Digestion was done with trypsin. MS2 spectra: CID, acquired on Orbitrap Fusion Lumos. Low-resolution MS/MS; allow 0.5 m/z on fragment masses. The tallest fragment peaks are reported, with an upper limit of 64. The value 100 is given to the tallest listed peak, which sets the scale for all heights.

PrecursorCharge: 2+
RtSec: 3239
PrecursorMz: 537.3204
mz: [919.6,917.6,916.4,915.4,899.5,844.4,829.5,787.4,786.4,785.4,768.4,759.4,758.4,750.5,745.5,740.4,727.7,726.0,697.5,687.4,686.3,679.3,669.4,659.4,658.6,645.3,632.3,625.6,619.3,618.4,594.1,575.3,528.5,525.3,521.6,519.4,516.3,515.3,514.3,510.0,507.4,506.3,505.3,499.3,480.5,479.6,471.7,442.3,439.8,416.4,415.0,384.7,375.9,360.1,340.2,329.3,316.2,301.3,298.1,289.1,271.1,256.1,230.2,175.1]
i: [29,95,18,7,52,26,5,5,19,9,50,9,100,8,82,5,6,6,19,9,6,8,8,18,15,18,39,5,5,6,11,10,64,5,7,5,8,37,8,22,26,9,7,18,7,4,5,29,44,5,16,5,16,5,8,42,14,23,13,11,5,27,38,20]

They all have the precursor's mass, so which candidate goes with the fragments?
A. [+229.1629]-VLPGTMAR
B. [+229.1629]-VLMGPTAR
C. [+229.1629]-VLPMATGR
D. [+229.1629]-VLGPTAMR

Select D ([+229.1629]-VLGPTAMR). Tally of matched b and y ions: 8 for A, 8 for B, 7 for C and 11 for D.

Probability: 99%
Assignments: {"175.1": "y1", "289.1": "y2-NH3", "301.3": "a1", "329.3": "b1", "360.1": "y3-NH3", "442.3": "b2", "499.3": "b3", "528.5": "p-H2O^2+", "575.3": "y5", "632.3": "y6", "669.4": "a5", "679.3": "b5-H2O", "697.5": "b5", "740.4": "a6", "745.5": "y7", "750.5": "b6-H2O", "768.4": "b6", "899.5": "b7"}